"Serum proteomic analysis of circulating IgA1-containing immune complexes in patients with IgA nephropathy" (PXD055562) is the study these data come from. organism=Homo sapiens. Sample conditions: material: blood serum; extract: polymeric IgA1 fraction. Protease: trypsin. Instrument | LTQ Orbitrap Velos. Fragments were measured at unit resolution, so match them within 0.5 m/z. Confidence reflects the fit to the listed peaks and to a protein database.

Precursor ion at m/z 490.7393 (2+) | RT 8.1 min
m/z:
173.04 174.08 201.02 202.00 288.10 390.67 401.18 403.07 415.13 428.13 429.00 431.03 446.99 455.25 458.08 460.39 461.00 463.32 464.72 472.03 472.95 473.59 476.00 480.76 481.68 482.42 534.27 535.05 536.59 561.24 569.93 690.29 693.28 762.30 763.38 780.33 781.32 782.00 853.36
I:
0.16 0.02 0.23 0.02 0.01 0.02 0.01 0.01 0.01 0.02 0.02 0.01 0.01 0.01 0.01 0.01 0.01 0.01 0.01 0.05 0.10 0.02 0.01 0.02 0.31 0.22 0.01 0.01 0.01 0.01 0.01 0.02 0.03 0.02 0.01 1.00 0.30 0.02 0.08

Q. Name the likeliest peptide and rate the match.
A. {"VTSMDQTAK": "95%"}

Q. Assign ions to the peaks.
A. 693.28 [y6] | 780.33 [y7] | 390.67 [y7 2+] | 201.02 [b2] | 173.04 [a2] | 481.68 [prec-H2O 2+] | 781.32 [y7 13C]

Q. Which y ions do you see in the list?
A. y6 and y7.

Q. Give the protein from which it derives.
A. Isoform 2 of Transcriptional enhancer factor TEF-1 (TEAD1, P28347-2), residues 96 to 104.

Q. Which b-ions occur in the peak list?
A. b2.

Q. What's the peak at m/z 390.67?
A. m/z 390.67 is assigned as y7 2+, that is, the last 7 residues (SMDQTAK), charge 2+.